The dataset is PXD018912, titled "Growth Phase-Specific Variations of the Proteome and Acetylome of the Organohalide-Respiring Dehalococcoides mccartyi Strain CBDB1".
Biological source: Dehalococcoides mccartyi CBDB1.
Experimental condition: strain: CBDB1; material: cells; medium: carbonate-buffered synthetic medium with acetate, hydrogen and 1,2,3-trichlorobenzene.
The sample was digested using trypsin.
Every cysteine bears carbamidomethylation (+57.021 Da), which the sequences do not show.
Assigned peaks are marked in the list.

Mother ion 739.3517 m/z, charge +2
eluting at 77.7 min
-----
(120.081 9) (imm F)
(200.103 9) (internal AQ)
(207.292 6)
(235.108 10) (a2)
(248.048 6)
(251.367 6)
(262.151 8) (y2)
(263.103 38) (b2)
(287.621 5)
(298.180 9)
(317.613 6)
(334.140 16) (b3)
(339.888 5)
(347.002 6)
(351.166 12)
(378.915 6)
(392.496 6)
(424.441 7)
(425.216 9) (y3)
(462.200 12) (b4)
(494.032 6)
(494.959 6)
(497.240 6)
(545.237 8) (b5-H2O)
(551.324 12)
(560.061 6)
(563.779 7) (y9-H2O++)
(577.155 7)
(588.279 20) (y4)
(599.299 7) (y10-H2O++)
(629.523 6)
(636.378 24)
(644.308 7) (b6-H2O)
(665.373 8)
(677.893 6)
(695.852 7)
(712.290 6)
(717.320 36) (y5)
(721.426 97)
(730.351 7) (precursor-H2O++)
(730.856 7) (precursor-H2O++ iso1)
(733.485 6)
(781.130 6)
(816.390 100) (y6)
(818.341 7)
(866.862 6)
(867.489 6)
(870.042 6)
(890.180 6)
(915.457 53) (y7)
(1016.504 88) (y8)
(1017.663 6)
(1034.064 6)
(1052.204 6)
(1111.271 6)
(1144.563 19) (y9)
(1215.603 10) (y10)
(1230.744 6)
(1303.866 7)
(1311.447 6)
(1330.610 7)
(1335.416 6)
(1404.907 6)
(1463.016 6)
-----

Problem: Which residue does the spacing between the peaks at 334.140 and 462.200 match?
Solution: Delta = 128.060; match: glutamine (Q) (residue mass 128.059).

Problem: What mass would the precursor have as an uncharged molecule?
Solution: 1476.689 Da, from (m/z − 1.00728) × 2.

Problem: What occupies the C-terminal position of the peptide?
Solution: The residue is arginine (R).

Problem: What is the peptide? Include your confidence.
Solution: FDAQTVVEYYSR
ID confidence: 99%
Alternatives: none

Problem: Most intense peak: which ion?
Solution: At m/z 816.390 the ion is y6, which denotes the last 6 residues (VEYYSR), charge 1+.